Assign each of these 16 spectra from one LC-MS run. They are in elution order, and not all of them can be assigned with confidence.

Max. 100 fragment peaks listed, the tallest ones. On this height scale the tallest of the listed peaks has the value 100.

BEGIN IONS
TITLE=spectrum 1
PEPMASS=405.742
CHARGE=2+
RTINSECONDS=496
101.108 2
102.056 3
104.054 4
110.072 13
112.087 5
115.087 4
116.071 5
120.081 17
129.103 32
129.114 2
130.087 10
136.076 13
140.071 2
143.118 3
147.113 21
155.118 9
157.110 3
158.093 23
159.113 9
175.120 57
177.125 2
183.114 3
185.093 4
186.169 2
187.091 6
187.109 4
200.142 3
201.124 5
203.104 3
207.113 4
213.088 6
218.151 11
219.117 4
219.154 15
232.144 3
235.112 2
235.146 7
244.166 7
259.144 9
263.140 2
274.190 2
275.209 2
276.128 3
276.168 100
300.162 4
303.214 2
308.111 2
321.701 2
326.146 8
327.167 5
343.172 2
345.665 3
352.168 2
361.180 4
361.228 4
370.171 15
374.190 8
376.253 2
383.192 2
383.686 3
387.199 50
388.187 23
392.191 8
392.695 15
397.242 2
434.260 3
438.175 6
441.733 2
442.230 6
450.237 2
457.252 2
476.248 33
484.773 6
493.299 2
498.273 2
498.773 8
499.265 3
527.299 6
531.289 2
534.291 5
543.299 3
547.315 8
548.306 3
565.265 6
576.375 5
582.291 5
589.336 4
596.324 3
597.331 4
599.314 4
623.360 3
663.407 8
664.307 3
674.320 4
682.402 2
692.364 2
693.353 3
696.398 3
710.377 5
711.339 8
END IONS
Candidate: FSSLTKK (50%)
Peak labels:
imm K 101.108
imm F 120.081
y1-H2O 129.103
y1-NH3 130.087
y1 147.113
a2 207.113
b2 235.112
y2 275.209
y3 376.253
y5 576.375
y6 663.407

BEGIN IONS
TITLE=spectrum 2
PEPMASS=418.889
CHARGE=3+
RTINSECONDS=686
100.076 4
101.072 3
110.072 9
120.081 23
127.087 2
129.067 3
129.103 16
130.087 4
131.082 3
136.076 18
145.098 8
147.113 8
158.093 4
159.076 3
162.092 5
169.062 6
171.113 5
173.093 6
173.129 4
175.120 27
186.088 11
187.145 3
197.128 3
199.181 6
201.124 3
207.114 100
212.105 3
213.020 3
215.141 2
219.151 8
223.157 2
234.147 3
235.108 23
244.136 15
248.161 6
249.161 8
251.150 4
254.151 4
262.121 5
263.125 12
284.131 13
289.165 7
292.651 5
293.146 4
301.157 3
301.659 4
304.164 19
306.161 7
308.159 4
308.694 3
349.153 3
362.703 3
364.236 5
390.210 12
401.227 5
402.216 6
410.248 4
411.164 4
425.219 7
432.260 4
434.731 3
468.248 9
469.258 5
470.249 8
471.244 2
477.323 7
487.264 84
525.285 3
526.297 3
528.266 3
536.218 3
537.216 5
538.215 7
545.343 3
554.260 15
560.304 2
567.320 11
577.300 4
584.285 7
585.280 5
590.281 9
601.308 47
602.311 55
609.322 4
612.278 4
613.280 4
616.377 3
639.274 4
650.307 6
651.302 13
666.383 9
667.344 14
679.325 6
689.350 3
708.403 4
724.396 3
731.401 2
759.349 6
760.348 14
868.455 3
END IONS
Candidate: HASDIDALEKR (70%)
Peak labels:
imm H 110.072
y1-NH3 158.093
y1 175.120
y5(2+) 308.694
b4 411.164
y3 432.260
y4 545.343
y5 616.377
b6 639.274
y6 731.401
Another precursor seems to contribute: SFNPTGGR, charge 2, m/z 418.21; its peaks: b2 235.108, y3 289.165, b3 349.153, y4 390.210, y5 487.264, y6 601.308

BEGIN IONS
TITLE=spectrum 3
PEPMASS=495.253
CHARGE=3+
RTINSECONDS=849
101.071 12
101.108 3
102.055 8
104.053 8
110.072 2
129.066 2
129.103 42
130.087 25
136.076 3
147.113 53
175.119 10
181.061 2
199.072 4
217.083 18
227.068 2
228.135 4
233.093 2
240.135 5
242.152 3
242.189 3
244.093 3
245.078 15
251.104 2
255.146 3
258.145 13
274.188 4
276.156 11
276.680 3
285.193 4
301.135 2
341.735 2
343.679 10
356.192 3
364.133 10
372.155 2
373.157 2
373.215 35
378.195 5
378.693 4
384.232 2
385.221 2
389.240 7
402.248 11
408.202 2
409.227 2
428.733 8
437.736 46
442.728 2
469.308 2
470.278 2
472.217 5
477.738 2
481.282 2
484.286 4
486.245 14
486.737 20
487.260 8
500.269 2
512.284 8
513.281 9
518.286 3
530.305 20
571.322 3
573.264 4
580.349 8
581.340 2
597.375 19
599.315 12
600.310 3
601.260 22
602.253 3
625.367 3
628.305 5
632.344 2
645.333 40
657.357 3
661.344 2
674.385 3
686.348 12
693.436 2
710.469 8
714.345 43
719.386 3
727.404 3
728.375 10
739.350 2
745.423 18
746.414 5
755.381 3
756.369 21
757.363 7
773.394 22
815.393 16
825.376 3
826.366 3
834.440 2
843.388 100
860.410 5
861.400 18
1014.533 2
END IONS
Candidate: not identified
Seems to contain ions of: LKVQGAIQDQQVR, charge 3, m/z 494.95; its peaks: y1 175.119, b2 242.189, y2 274.188, y3 402.248, y4 530.305, b6 597.375, y5 645.333, y6 773.394, y9 1014.533

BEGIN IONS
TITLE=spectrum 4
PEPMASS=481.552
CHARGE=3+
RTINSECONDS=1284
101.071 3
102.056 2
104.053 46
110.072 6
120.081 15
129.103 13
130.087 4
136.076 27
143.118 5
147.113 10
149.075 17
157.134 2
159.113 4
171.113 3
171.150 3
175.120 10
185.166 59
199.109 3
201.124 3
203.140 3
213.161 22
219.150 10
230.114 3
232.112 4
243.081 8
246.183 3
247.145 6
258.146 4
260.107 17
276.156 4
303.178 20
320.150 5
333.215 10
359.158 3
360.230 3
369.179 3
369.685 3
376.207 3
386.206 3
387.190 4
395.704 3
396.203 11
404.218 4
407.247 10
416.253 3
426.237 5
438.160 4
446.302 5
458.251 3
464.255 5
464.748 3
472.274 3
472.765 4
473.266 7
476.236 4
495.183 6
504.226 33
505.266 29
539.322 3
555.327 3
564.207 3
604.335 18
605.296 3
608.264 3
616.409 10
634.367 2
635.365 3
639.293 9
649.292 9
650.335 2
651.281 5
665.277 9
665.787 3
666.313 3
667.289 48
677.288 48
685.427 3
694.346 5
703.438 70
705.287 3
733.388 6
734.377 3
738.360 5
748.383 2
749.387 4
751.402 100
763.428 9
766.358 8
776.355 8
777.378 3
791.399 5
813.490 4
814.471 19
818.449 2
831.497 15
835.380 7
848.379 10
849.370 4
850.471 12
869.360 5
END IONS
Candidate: no peptide assigned

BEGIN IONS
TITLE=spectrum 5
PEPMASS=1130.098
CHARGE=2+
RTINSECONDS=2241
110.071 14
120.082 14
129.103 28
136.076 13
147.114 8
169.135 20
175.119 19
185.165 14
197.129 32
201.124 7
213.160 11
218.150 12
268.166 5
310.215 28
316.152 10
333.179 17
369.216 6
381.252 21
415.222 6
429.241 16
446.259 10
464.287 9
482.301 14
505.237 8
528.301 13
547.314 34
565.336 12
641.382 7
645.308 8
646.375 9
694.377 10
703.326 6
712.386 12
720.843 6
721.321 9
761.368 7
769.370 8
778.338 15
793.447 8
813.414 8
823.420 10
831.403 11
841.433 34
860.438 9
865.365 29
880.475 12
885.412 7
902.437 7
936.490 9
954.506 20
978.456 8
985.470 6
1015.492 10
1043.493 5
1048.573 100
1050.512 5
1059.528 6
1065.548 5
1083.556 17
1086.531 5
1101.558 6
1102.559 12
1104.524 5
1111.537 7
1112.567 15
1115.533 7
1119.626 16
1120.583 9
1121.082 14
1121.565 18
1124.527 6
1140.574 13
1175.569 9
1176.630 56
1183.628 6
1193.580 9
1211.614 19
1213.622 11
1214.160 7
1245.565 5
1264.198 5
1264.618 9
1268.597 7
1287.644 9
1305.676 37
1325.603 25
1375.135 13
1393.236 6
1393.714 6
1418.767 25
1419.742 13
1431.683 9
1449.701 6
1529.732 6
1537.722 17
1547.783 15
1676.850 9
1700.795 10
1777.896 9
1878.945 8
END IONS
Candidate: unassigned
Seems to contain ions of: IVTDVLVNEETFSEIYPHQAEDVQTDEIR, charge 3, m/z 1130.56; its peaks: y1 175.119, b2 213.160, b5 528.301, b6 641.382, y9 1104.524, y13 1537.722, y14 1700.795

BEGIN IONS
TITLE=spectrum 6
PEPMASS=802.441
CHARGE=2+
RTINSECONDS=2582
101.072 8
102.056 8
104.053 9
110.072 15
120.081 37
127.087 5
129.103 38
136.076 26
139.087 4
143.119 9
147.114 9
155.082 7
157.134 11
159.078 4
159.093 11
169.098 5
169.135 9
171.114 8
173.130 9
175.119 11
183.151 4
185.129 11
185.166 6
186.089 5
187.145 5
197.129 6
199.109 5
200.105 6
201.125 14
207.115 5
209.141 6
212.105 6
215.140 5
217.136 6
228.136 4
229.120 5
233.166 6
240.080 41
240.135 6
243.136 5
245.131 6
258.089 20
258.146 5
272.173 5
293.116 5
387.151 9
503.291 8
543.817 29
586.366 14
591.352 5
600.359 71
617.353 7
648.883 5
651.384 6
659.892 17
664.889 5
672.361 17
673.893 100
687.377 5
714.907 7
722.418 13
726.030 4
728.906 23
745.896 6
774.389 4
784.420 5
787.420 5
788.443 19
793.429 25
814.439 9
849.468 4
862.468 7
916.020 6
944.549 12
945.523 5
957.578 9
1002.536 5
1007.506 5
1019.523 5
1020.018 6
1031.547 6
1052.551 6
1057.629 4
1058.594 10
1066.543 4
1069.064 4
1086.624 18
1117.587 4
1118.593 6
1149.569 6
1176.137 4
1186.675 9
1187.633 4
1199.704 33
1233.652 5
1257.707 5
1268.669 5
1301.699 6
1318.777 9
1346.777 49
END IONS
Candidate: unknown

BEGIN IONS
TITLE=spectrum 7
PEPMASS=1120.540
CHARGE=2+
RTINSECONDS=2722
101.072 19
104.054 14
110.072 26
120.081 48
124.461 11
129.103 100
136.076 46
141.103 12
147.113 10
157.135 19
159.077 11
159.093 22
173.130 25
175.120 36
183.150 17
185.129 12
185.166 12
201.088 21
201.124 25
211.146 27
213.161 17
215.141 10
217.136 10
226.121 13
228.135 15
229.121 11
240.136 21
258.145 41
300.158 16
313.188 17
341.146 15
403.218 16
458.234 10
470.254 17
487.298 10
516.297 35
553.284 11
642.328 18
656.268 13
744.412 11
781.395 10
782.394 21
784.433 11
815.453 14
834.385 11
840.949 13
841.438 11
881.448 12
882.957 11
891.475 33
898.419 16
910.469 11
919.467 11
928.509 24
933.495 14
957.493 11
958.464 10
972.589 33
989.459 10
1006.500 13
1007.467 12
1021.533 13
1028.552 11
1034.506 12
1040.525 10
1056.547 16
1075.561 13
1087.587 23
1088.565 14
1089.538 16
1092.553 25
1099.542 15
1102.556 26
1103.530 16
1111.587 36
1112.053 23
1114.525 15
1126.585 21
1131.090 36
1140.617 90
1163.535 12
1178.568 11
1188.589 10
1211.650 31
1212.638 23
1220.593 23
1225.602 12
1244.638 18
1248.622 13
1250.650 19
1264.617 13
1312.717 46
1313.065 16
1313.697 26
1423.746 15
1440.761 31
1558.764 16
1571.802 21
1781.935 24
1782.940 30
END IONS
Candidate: not identified

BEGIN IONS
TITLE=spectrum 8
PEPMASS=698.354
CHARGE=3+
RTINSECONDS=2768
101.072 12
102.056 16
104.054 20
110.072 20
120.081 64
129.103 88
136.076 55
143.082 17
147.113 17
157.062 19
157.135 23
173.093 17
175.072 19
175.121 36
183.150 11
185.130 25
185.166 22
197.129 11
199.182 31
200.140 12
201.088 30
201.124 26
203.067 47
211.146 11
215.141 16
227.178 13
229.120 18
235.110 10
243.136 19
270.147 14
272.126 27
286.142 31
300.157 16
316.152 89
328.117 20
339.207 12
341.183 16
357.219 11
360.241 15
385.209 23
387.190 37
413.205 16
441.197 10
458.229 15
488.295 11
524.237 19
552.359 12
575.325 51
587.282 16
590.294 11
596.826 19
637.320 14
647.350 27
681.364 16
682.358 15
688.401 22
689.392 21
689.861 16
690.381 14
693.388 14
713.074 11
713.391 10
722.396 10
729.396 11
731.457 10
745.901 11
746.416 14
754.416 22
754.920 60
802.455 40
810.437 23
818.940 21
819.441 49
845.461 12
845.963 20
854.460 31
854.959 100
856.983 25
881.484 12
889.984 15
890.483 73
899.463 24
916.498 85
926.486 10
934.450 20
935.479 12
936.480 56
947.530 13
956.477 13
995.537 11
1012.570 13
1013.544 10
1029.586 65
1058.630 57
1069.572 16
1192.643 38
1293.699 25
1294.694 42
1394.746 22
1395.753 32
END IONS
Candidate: unidentified

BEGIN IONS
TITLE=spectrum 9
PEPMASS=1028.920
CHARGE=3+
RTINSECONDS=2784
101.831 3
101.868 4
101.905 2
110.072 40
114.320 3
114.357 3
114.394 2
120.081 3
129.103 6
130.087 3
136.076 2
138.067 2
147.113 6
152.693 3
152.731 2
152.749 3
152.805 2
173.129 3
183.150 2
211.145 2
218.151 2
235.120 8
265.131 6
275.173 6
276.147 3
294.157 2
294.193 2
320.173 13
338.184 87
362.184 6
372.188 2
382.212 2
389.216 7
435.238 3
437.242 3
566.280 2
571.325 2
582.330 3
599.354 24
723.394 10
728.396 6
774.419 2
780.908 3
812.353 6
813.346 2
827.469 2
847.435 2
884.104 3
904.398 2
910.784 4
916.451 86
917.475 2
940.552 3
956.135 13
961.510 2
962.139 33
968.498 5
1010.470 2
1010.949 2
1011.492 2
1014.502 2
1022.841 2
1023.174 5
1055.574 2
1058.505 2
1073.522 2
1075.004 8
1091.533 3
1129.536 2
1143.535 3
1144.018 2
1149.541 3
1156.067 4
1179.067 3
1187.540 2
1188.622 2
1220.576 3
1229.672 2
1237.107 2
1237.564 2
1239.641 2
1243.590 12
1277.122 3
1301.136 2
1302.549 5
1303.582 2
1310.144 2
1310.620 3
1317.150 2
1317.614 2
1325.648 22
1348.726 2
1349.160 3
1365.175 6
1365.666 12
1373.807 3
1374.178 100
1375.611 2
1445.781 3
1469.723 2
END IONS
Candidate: none found
Seems to contain ions of: TVHPPLEEMDFVEDYARDLVEPLNGAK, charge 3, m/z 1028.85; its peaks: y1 147.113, y2 218.151, y3 275.173, b3 338.184, y4 389.216, b4 435.238, y6 599.354, y7 728.396, b7 774.419, y9 940.552, y10 1055.574, y13 1445.781

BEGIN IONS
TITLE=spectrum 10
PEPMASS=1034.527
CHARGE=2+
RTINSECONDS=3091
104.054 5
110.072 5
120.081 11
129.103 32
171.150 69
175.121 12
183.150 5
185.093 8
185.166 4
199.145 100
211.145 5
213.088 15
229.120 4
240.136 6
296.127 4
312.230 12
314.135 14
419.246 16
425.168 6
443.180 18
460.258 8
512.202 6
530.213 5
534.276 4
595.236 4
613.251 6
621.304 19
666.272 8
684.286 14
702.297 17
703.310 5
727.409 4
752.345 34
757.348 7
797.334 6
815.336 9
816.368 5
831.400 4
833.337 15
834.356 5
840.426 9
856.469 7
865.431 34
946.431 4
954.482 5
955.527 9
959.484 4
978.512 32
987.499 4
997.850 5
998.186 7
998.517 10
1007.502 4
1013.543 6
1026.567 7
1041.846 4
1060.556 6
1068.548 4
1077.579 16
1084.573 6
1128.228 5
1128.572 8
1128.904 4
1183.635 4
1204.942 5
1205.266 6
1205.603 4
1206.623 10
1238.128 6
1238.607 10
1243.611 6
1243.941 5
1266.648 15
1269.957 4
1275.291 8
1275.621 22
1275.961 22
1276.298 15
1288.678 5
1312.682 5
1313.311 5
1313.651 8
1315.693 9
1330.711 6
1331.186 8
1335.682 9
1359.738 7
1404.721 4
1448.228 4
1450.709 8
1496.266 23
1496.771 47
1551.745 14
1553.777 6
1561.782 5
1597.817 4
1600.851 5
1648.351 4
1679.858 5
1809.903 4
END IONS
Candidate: no reliable match
Seems to contain ions of: VVLPDTESTAMPSFKGPLEVEVEKTDEEVLLMSDLMR, charge 4, m/z 1034.53; its peaks: y1 175.121, b2 199.145, b3 312.230, y3 419.246, y5 621.304, y6 752.345, y7 865.431, y8 978.512, y9 1077.579, y10 1206.623, y13 1551.745

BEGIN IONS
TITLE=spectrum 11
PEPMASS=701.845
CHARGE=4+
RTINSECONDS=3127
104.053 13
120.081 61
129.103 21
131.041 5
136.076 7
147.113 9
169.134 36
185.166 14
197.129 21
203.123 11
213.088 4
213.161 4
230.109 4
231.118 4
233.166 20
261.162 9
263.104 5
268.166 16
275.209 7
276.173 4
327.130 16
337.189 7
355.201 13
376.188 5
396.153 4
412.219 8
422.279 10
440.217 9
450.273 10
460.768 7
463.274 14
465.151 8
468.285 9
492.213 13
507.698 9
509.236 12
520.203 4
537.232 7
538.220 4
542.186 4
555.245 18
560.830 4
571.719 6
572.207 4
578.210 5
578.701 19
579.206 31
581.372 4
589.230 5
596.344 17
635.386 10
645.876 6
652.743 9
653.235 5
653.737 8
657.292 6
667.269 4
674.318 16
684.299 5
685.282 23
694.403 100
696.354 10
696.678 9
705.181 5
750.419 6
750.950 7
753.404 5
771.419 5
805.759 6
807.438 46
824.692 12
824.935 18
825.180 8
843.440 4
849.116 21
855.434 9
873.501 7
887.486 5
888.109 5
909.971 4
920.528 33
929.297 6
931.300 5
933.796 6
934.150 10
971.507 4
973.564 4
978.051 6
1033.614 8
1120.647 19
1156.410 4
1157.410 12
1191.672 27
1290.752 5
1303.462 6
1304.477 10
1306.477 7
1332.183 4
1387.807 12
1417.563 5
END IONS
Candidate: unassigned

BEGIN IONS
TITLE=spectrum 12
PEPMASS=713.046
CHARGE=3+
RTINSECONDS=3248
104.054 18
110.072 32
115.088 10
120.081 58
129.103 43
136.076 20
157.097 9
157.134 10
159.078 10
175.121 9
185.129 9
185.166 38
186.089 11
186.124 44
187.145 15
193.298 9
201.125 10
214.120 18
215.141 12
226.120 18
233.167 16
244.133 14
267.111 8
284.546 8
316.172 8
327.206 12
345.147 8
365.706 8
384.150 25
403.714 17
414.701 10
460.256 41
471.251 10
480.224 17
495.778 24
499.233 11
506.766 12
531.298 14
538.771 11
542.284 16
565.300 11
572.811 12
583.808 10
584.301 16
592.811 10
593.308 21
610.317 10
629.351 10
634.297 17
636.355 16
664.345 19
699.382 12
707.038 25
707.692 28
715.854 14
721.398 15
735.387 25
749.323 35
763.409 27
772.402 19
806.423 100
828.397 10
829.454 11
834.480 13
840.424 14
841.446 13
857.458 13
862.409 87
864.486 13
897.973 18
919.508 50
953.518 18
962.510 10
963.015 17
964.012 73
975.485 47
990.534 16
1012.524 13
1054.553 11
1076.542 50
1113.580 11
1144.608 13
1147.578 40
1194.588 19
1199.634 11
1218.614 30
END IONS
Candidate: no reliable match

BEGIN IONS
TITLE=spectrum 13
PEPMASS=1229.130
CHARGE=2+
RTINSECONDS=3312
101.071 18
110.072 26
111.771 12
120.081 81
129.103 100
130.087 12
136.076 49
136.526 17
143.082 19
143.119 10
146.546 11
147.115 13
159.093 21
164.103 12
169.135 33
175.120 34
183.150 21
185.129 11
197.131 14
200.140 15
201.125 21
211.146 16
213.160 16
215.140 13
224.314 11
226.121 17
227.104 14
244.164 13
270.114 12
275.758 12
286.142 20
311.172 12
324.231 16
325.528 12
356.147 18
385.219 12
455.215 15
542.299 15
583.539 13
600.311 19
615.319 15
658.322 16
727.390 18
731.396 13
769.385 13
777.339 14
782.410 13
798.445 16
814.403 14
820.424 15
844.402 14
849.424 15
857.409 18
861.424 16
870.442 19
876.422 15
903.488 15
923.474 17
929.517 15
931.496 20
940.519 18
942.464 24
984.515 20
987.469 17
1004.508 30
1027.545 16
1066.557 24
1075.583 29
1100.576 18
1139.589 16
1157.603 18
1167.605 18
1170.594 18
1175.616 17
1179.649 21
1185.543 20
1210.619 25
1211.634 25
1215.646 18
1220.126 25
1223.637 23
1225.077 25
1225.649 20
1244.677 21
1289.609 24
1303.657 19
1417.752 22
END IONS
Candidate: no confident match

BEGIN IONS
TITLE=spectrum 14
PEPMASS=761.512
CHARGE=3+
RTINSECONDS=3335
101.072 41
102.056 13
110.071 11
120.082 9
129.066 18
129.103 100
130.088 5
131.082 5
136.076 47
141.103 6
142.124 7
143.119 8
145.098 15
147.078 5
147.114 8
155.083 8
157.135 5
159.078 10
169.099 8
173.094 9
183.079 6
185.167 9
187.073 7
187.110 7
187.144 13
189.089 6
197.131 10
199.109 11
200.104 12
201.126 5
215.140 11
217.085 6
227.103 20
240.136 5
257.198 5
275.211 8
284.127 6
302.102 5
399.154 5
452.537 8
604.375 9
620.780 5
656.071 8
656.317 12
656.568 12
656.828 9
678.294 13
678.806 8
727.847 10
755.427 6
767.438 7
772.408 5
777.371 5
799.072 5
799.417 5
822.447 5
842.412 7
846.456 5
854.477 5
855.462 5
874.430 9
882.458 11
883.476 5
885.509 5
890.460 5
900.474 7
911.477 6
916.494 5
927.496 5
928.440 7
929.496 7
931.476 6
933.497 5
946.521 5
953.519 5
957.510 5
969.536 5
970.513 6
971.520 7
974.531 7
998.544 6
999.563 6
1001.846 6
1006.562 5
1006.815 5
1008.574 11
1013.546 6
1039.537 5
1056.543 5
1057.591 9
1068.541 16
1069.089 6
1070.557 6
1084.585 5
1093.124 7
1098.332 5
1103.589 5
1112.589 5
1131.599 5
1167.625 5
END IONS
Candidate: unidentified

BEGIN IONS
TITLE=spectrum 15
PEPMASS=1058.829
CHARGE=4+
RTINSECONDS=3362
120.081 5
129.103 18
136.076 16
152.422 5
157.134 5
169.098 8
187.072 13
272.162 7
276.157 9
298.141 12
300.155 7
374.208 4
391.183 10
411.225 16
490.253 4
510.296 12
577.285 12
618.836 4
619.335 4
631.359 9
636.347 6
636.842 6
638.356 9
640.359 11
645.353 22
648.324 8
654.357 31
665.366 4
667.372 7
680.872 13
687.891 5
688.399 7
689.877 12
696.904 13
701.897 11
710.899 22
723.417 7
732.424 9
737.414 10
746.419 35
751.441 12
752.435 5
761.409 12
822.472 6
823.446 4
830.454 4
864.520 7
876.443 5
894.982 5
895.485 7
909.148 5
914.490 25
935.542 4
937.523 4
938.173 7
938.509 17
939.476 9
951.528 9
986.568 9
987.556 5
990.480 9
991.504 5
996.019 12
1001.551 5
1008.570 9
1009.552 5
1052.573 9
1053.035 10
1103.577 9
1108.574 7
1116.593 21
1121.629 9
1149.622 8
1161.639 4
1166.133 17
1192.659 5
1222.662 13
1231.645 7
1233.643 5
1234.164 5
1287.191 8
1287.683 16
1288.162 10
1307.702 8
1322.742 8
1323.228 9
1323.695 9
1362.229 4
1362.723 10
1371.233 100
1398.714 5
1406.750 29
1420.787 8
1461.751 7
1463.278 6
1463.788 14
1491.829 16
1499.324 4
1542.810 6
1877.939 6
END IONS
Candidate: unknown

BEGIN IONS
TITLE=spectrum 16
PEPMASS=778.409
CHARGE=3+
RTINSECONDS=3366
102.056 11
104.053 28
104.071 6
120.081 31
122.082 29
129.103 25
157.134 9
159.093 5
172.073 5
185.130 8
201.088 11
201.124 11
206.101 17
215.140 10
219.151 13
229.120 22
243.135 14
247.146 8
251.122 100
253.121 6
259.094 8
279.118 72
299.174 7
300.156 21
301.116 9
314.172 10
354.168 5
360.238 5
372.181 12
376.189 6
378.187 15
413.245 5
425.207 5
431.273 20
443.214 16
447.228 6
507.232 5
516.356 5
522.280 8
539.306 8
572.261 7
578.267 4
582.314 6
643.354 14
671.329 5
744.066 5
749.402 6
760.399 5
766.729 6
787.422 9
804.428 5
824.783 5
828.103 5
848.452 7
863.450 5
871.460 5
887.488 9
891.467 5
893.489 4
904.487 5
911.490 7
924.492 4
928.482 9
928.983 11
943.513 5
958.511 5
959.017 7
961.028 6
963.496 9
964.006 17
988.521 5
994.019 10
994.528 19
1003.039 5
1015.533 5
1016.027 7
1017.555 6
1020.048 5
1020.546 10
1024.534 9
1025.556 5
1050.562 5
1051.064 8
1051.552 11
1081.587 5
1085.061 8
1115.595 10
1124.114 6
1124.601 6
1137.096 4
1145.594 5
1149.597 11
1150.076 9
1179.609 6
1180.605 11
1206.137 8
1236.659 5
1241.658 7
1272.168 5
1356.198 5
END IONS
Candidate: NGEFIEATWDEALDLIAGKLK (35%)
Peak labels:
imm E 102.056
imm F 120.081
y1-H2O 129.103
imm W 159.093
b2 172.073
b3 301.116
y5 516.356
y17(2+) 943.513
y19(2+) 1081.587
b20-H2O(2+) 1085.061

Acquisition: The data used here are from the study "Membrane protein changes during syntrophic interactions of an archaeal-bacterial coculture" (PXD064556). The study's record names Nitratidesulfovibrio vulgaris str. Hildenborough and Methanococcus maripaludis S2. Digest: trypsin. MS/MS on Orbitrap Exploris 480, fragmentation by HCD.